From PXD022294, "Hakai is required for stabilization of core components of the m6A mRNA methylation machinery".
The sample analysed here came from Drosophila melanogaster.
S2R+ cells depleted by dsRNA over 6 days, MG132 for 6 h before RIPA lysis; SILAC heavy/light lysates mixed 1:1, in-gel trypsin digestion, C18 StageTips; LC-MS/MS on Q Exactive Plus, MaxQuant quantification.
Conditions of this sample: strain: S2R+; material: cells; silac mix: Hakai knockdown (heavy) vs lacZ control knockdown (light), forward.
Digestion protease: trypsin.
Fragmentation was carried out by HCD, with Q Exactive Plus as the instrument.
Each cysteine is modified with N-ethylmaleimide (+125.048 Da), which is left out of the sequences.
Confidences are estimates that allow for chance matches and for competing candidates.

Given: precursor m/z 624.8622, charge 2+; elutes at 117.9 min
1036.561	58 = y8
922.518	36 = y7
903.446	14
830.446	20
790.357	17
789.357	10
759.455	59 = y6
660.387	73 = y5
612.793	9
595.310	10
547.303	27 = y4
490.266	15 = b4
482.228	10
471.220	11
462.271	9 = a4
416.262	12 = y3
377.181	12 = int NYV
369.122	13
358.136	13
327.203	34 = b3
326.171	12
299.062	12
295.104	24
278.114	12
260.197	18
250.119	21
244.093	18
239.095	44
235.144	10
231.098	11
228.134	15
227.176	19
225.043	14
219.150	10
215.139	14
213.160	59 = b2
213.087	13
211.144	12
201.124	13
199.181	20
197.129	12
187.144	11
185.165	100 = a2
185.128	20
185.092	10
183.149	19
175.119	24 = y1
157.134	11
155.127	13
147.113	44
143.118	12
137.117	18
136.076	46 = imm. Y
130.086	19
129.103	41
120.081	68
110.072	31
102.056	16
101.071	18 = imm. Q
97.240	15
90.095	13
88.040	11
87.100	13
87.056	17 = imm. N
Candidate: VLNYVLMQLR - 99%
Modifications: none | Chemical formula: C57H97N15O14S | Calculated mass: 1247.7060 Da | Cleavages seen: 7 of 9 | From protein: Ran GTPase-activating protein (RanGAP, Q9VIW3) | Order not shown by the fragments: V1-L2, Q8-L9